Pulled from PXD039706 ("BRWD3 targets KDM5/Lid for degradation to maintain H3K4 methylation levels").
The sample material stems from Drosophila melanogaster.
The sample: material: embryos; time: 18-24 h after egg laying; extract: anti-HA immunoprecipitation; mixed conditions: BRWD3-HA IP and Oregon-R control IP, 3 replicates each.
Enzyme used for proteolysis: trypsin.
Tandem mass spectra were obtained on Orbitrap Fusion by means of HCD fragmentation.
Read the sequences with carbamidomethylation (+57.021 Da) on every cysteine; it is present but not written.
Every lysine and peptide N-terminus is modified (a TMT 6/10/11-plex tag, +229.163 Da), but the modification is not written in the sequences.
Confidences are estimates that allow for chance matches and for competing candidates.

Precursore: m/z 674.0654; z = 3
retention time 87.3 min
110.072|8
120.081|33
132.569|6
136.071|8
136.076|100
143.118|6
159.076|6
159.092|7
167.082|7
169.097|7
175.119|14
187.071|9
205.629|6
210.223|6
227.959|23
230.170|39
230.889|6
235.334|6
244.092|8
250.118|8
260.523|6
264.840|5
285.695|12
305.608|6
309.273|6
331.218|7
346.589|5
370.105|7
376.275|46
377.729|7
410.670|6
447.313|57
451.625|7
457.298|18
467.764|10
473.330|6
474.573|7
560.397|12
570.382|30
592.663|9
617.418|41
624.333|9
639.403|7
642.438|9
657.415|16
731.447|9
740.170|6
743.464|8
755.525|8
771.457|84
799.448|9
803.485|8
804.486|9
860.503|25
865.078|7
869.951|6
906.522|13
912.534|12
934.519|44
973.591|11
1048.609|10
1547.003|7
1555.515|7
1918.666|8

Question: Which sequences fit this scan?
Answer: GGLLSNYLLGGEGLAK [99%]

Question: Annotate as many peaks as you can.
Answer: 136.076 -> imm Y, 771.457 -> b6, 447.313 -> y2, 376.275 -> y1, 934.519 -> b7, 617.418 -> y4, 230.170 -> intact tag, 570.382 -> b4, 860.503 -> y7, 457.298 -> b3, 657.415 -> b5, 906.522 -> a7, 560.397 -> y3, 973.591 -> y8, 187.071 -> internal GE, 244.092 -> internal GGE, 743.464 -> a6, 803.485 -> y6, 639.403 -> b5-18, 159.076 -> internal GE-28

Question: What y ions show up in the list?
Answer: y1, y2, y3, y4, y6, y7 and y8.

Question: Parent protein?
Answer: GTPase-GDP dissociation stimulator vimar (vimar, A1Z6S7), residues 159 to 174.

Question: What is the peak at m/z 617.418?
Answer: The peak at m/z 617.418 is assigned to y4, which represents the last 4 residues (GLAK), charge 1+.

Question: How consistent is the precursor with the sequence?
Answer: Calculated m/z: 674.0663; error: -1.3 ppm.